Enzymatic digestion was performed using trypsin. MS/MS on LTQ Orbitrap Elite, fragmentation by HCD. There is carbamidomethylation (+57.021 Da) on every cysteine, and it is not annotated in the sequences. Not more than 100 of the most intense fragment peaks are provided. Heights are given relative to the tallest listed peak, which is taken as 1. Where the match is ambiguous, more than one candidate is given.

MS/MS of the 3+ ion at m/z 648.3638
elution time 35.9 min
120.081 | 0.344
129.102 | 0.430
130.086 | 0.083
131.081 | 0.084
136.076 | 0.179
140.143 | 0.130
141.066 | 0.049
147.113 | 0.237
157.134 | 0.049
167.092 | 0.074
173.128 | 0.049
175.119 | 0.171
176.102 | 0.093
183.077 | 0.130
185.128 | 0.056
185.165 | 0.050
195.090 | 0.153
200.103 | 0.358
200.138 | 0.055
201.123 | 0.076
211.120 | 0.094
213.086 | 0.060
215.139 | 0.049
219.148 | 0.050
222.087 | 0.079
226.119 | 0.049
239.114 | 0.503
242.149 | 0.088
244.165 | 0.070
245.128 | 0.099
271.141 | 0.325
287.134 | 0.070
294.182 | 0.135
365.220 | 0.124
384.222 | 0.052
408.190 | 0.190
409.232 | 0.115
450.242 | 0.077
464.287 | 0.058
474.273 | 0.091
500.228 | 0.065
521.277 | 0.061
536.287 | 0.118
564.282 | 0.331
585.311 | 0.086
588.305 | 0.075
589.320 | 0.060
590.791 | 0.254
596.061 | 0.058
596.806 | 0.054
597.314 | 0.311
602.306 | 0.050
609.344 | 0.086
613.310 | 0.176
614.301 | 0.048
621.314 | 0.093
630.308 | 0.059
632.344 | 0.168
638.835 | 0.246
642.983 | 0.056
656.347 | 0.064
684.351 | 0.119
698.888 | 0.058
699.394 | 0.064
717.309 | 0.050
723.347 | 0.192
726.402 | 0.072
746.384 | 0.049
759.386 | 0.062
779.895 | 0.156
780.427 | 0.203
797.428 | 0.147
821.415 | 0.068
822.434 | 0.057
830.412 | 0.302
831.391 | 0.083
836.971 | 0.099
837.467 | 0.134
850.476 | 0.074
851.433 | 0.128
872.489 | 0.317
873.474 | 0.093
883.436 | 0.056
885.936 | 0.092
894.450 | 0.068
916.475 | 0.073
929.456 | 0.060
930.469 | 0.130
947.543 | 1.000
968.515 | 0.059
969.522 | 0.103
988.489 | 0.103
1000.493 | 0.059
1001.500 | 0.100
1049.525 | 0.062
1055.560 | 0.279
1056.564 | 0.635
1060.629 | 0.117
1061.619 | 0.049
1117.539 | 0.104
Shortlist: {"AQALYAAGHIPGALSLPHR": "90%"}
Molecular formula: C88H139N27O23
Monoisotopic mass: 1942.0537 Da
Precursor error: +8.2 ppm
Bonds covered: 10 of 18
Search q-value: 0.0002
Assignments:
m/z 947.543: y9
m/z 200.103: b2
m/z 271.141: b3
m/z 872.489: y17++
m/z 780.427: y15++
m/z 136.076: imm(Y)
m/z 175.119: y1
m/z 837.467: y16++ 13C
m/z 183.077: b2-NH3
m/z 1060.629: y10
m/z 409.232: y3
m/z 836.971: y16++
m/z 474.273: y9++
m/z 242.149: internal GAL
m/z 609.344: y5
m/z 699.394: y14++ 13C
m/z 698.888: y14++
m/z 883.436: b9
m/z 384.222: b4
m/z 746.384: b8
m/z 226.119: internal PGA